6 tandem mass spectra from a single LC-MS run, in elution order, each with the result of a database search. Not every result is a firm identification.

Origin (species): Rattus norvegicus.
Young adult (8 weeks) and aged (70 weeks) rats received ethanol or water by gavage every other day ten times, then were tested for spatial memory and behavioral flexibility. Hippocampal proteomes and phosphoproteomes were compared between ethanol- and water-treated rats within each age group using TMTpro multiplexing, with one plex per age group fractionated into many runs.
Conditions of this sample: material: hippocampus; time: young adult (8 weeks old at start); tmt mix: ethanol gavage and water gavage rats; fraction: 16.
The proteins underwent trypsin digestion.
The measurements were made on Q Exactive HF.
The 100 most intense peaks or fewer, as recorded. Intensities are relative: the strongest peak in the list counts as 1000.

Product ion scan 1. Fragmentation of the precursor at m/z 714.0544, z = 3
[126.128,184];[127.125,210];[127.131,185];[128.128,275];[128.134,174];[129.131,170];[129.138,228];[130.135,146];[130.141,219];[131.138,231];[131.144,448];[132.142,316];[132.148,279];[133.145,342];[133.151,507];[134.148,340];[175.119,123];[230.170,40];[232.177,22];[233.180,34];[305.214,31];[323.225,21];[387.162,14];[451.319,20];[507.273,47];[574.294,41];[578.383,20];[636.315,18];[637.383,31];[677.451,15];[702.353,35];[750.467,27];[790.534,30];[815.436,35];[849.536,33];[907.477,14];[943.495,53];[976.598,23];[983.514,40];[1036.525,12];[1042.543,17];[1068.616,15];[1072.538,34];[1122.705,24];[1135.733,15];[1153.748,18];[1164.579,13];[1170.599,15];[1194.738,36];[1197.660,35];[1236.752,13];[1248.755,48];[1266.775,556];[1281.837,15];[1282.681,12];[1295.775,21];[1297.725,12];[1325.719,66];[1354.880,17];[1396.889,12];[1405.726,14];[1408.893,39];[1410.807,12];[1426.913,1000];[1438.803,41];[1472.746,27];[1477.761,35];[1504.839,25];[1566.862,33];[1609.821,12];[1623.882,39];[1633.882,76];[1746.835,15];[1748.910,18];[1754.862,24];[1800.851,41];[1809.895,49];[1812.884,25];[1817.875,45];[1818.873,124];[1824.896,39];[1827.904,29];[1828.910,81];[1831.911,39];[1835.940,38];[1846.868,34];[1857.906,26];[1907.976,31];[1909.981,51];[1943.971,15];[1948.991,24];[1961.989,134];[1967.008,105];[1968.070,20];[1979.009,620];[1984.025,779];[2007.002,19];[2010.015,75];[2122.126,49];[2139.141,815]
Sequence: [TMTpro]-SN[Deamidated]EK[TMTpro]EQLQGLNDR
Probability correct: 90%
Mods: a TMTpro tag on the N-terminus, deamidation on N2 and a TMTpro tag on K4; Elemental formula: C77[13C]14H152N22[15N]4O32; Mass error: -0.2 ppm
Peak identities: 126.128 = reporter, 127.125 = reporter, 127.131 = reporter, 128.128 = reporter, 128.134 = reporter, 129.131 = reporter, 129.138 = reporter, 130.135 = reporter, 130.141 = reporter, 131.138 = reporter, 131.144 = reporter, 132.142 = reporter, 132.148 = reporter, 133.145 = reporter, 133.151 = reporter, 134.148 = reporter, 175.119 = y1, 305.214 = tag ion, 387.162 = y3-NH3, 507.273 = b2, 574.294 = y5, 636.315 = b3, 702.353 = y6, 815.436 = y7, 943.495 = y8, 983.514 = b12 2+, 1068.616 = b4, 1072.538 = y9, 1197.660 = b5, 1297.725 = a6, 1325.719 = b6, 1410.807 = a7, 1438.803 = b7, 1504.839 = y10, 1566.862 = b8, 1623.882 = b9, 1633.882 = y11, 1748.910 = y12

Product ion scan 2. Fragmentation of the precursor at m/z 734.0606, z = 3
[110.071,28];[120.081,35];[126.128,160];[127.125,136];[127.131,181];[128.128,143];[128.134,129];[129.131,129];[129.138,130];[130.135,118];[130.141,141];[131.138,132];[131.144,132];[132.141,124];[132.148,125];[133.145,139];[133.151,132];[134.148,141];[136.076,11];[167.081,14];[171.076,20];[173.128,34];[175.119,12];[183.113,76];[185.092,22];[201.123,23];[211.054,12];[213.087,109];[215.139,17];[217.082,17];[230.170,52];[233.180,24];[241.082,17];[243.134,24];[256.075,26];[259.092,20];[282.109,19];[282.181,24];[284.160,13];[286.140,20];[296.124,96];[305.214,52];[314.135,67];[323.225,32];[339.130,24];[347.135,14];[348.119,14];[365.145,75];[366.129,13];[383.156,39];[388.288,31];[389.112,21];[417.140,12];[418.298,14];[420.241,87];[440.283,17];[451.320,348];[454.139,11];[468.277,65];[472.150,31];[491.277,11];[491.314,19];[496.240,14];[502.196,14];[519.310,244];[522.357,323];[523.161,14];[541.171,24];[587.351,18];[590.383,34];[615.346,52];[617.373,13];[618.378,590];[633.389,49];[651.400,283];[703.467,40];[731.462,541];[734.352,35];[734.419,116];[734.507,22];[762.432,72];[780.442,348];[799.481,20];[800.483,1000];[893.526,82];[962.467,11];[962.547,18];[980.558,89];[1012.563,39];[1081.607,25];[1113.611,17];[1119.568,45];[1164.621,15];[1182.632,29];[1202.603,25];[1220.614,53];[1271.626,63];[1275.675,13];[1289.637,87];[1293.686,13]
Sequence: [TMTpro]-DVVIC[Carbamidomethyl]P[Oxidation]DTSLEEAK[TMTpro]
Probability correct: 75%
Peak identities: 126.128 = reporter, 127.125 = reporter, 127.131 = reporter, 128.128 = reporter, 128.134 = reporter, 129.131 = reporter, 129.138 = reporter, 130.135 = reporter, 130.141 = reporter, 131.138 = reporter, 131.144 = reporter, 132.141 = reporter, 132.148 = reporter, 133.145 = reporter, 133.151 = reporter, 134.148 = reporter, 173.128 = internal SL-CO, 183.113 = internal SL-H2O, 201.123 = internal SL, 215.139 = internal LE-CO, 217.082 = internal DT, 241.082 = internal EE-H2O, 243.134 = internal LE, 259.092 = internal EE, 305.214 = tag ion, 389.112 = internal C[Carbamidomethyl]P[Oxidation]D, 420.241 = b1, 451.320 = y1, 491.314 = a2, 502.196 = internal IC[Carbamidomethyl]P[Oxidation]D, 519.310 = b2, 522.357 = y2, 590.383 = a3, 618.378 = b3, 633.389 = y3-H2O, 651.400 = y3, 703.467 = a4, 731.462 = b4, 762.432 = y4-H2O, 780.442 = y4, 893.526 = y5, 962.547 = y6-H2O, 980.558 = y6, 1081.607 = y7, 1119.568 = b7, 1202.603 = b8-H2O, 1220.614 = b8, 1289.637 = b9-H2O

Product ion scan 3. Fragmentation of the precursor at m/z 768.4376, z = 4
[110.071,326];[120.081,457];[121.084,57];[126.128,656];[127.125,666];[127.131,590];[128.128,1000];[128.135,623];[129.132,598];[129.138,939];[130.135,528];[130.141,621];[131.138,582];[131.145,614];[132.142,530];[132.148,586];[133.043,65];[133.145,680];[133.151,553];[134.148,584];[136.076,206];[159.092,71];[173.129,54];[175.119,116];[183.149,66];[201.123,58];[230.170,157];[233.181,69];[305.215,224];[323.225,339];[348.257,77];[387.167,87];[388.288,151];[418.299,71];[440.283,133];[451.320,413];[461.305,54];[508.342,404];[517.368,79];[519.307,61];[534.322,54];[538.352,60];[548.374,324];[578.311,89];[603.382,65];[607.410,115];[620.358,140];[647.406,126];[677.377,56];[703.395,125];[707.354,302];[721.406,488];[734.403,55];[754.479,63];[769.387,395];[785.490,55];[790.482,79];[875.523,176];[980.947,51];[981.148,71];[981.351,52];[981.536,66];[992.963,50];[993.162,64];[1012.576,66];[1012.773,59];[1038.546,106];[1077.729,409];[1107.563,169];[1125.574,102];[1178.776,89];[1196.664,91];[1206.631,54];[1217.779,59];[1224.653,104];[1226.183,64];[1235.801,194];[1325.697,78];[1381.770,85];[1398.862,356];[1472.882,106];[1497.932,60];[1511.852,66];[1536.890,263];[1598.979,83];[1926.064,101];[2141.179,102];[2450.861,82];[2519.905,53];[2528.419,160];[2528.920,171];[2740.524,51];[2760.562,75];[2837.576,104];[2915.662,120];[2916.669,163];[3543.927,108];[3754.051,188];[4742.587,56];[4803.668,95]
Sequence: [TMTpro]-SVETPYGSVTFTVYGTPK[TMTpro]PK[TMTpro]
Probability correct: 98%
Mods: a TMTpro tag on the N-terminus, a TMTpro tag on K18 and a TMTpro tag on K20; Elemental formula: C124[13C]21H227N25[15N]6O40; Mass error: +0.2 ppm; Specificity: one end was not made by the enzyme
Peak identities: 120.081 = imm(F), 121.084 = imm(F) iso1, 126.128 = reporter, 127.125 = reporter, 127.131 = reporter, 128.128 = reporter, 128.135 = reporter, 129.132 = reporter, 129.138 = reporter, 130.135 = reporter, 130.141 = reporter, 131.138 = reporter, 131.145 = reporter, 132.142 = reporter, 132.148 = reporter, 133.145 = reporter, 133.151 = reporter, 134.148 = reporter, 136.076 = imm(Y), 305.215 = tag ion, 451.320 = y1, 548.374 = y2, 620.358 = b3, 703.395 = b4-H2O, 721.406 = b4, 1038.546 = b7, 1077.729 = y4, 1107.563 = b8-H2O, 1125.574 = b8, 1178.776 = y5, 1206.631 = b9-H2O, 1217.779 = y6-H2O, 1224.653 = b9, 1235.801 = y6, 1325.697 = b10, 1398.862 = y7, 1497.932 = y8, 1598.979 = y9

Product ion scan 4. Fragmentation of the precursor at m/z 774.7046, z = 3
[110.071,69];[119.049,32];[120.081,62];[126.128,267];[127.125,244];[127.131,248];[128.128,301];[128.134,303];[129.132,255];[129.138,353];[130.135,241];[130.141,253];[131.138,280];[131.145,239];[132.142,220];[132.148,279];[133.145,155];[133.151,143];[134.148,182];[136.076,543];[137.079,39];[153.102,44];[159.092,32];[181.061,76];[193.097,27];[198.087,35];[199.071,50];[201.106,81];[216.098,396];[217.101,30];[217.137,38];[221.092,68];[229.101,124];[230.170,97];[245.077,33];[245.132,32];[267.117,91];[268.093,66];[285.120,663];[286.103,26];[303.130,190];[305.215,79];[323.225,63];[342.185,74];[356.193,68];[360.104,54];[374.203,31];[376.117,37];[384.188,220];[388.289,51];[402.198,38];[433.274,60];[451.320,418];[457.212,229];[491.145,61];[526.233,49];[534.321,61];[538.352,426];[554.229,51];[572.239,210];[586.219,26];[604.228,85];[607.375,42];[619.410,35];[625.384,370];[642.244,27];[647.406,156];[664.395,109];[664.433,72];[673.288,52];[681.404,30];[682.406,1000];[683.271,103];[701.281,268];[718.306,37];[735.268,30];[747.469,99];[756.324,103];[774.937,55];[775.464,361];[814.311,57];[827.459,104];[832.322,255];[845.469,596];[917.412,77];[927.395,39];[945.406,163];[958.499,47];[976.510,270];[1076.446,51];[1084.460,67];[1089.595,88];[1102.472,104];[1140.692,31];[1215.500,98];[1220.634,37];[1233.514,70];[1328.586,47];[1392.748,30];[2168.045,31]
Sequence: SQSVPMLDDEMLMYGSSK[TMTpro]
Probability correct: 99%
Mods: a TMTpro tag on K18; Elemental formula: C92[13C]7H161N21[15N]2O34S3; Mass error: +0.2 ppm
Peak identities: 126.128 = reporter, 127.125 = reporter, 127.131 = reporter, 128.128 = reporter, 128.134 = reporter, 129.132 = reporter, 129.138 = reporter, 130.135 = reporter, 130.141 = reporter, 131.138 = reporter, 131.145 = reporter, 132.142 = reporter, 132.148 = reporter, 133.145 = reporter, 133.151 = reporter, 134.148 = reporter, 136.076 = imm(Y), 137.079 = imm(Y) iso1, 193.097 = internal YG-CO, 198.087 = b2-H2O, 199.071 = b2-NH3, 201.106 = internal PM-CO, 216.098 = b2, 217.101 = b2 iso1, 217.137 = internal ML-CO, 221.092 = internal YG, 229.101 = internal PM, 245.077 = internal DE, 245.132 = internal ML, 285.120 = b3-H2O, 286.103 = b3-NH3, 303.130 = b3, 305.215 = tag ion, 342.185 = internal PML, 360.104 = internal DDE, 374.203 = a4, 376.117 = internal DEM, 384.188 = b4-H2O, 402.198 = b4, 451.320 = y1, 457.212 = internal PMLD, 491.145 = internal DDEM, 538.352 = y2, 572.239 = internal PMLDD, 607.375 = y3-H2O, 625.384 = y3, 664.395 = y4-H2O, 682.406 = y4, 701.281 = internal PMLDDE, 827.459 = y5-H2O, 845.469 = y5, 958.499 = y6-H2O, 976.510 = y6, 1084.460 = b10-H2O, 1089.595 = y7, 1102.472 = b10, 1215.500 = b11-H2O, 1220.634 = y8, 1233.514 = b11, 1328.586 = b12-H2O

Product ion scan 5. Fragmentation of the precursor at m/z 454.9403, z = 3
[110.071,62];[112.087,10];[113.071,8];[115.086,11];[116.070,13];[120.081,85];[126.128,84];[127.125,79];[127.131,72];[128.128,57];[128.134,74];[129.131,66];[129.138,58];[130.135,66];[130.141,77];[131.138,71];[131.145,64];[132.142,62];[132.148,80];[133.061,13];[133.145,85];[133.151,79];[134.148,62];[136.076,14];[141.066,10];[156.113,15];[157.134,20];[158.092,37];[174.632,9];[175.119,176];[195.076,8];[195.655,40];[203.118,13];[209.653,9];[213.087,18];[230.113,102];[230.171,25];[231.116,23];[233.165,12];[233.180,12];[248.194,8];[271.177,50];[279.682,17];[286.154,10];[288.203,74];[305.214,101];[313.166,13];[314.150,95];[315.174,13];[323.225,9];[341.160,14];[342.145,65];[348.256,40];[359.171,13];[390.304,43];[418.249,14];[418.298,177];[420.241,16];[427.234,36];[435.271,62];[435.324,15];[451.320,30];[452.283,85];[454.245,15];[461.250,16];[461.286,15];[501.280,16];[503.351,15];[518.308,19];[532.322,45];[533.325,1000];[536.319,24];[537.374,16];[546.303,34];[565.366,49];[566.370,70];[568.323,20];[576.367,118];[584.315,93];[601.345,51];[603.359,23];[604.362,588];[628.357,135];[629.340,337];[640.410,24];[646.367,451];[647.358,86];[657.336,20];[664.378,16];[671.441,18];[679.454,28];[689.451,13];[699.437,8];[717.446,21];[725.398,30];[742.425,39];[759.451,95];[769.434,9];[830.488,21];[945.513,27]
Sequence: [TMTpro]-LDALQT[Dehydrated]FIR
Probability correct: 90%
Mods: a TMTpro tag on the N-terminus and dehydration on T6; Elemental formula: C57[13C]7H104N14[15N]2O16; Mass error: -0.1 ppm
Peak identities: 112.087 = imm(R-NH3), 120.081 = imm(F), 126.128 = reporter, 127.125 = reporter, 127.131 = reporter, 128.128 = reporter, 128.134 = reporter, 129.131 = reporter, 129.138 = reporter, 130.135 = reporter, 130.141 = reporter, 131.138 = reporter, 131.145 = reporter, 132.142 = reporter, 132.148 = reporter, 133.145 = reporter, 133.151 = reporter, 134.148 = reporter, 158.092 = y1-NH3, 175.119 = y1, 271.177 = y2-NH3, 288.203 = y2, 305.214 = tag ion, 315.174 = y5-NH3 2+, 341.160 = internal QT[Dehydrated]F-H2O, 359.171 = internal QT[Dehydrated]F, 390.304 = a1, 418.249 = y3-NH3, 418.298 = b1, 435.271 = y3, 501.280 = y4-NH3, 518.308 = y4, 533.325 = b2, 576.367 = a3, 604.362 = b3, 628.357 = y5-H2O, 629.340 = y5-NH3, 646.367 = y5, 689.451 = a4, 699.437 = b4-H2O, 717.446 = b4, 742.425 = y6-NH3, 759.451 = y6, 830.488 = y7, 945.513 = y8

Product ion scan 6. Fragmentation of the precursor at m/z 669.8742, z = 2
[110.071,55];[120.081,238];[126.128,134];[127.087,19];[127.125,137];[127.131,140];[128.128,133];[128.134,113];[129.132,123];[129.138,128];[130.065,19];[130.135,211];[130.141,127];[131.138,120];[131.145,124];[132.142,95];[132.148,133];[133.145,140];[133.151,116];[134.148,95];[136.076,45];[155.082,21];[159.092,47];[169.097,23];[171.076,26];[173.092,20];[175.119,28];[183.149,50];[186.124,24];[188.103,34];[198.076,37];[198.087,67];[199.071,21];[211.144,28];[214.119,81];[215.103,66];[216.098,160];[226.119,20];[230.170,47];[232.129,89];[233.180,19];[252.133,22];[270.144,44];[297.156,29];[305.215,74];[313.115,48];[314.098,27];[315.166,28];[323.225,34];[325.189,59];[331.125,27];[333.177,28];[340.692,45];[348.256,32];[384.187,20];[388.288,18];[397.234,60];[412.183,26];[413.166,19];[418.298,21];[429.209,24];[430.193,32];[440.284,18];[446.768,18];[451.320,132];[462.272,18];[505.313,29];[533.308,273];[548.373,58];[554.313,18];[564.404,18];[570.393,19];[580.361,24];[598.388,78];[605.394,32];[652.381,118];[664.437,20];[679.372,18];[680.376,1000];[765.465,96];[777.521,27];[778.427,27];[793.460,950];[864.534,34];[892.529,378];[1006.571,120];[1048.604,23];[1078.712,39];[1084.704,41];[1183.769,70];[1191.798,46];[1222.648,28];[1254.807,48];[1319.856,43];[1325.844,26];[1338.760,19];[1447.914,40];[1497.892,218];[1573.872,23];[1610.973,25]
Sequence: [TMTpro]-PMFIVNTNV
Probability correct: 99%
Mods: a TMTpro tag on the N-terminus; Elemental formula: C55[13C]7H100N12[15N]2O16S; Mass error: +0.0 ppm; Specificity: one end was not made by the enzyme
Peak identities: 120.081 = imm(F), 126.128 = reporter, 127.125 = reporter, 127.131 = reporter, 128.128 = reporter, 128.134 = reporter, 129.132 = reporter, 129.138 = reporter, 130.135 = reporter, 130.141 = reporter, 131.138 = reporter, 131.145 = reporter, 132.142 = reporter, 132.148 = reporter, 133.145 = reporter, 133.151 = reporter, 134.148 = reporter, 188.103 = internal NT-CO, 198.087 = internal NT-H2O, 214.119 = y2-H2O, 215.103 = y2-NH3, 216.098 = internal NT, 232.129 = y2, 305.215 = tag ion, 315.166 = y3-H2O, 333.177 = y3, 429.209 = y4-H2O, 430.193 = y4-NH3, 505.313 = a2, 533.308 = b2, 652.381 = a3, 680.376 = b3, 765.465 = a4, 793.460 = b4, 864.534 = a5, 892.529 = b5, 1006.571 = b6